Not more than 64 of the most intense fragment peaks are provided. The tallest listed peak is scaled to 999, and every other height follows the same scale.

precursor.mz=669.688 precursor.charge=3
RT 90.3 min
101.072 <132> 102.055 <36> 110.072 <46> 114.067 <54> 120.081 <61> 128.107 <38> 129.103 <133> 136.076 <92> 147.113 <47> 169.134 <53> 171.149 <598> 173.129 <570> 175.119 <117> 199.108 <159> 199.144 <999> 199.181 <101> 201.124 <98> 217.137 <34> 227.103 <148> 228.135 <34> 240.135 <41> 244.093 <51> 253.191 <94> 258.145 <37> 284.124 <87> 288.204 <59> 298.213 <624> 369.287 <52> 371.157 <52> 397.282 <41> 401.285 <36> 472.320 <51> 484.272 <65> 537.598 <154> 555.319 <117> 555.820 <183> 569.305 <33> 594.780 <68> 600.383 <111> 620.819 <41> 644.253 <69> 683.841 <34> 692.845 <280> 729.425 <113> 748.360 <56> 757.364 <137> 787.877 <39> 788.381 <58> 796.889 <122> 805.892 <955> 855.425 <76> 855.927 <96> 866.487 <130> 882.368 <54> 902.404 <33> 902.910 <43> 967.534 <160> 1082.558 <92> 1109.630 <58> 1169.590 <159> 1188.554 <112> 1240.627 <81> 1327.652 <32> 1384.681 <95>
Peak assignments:
y1 175.12
y2 288.20
y3 401.29
y4 472.32
y5 600.38
y6 729.43
y7 866.49
y8 967.53
y8++ 484.27
y9 1082.56
y10 1169.59
y11 1240.63
y11++ 620.82
y12 1327.65
y13 1384.68
y13++ 692.85
y14++ 757.36
y15++ 805.89
y16++ 855.43
b2 199.14
b3 298.21
b4 397.28
y13-H2O++ 683.84
y14-H2O++ 748.36
y15-H2O++ 796.89
a2 171.15
a4 369.29
PE-CO internal 199.11
PE internal 227.10
PEG internal 284.12
PEGS internal 371.16
Imm-Q 101.07
Imm-E 102.06
Imm-H 110.07
y16++ iso1 855.93
Likeliest peptide: VVVVPEGSASDTHEQAILR, secure, 99%
Mods: none
Formula: C86H143N25O30
Protein: Dolichyl-diphosphooligosaccharide--protein glycosyltransferase subunit 2 (RPN2, P04844)
Location: 271-289
Taxon: Homo sapiens
Precursor neutral mass: 2006.042 Da

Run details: Organism(s): Homo sapiens. Sample conditions: material: cultured cells; method: SILAC triplex (light, medium, heavy), Q Exactive HCD DDA; mixed cell types: embryonic stem cells, embryonic stem cell-derived MSC, bone marrow-derived MSC; extract: chromatin-bound protein fraction; fraction: 2. Fragmentation = HCD.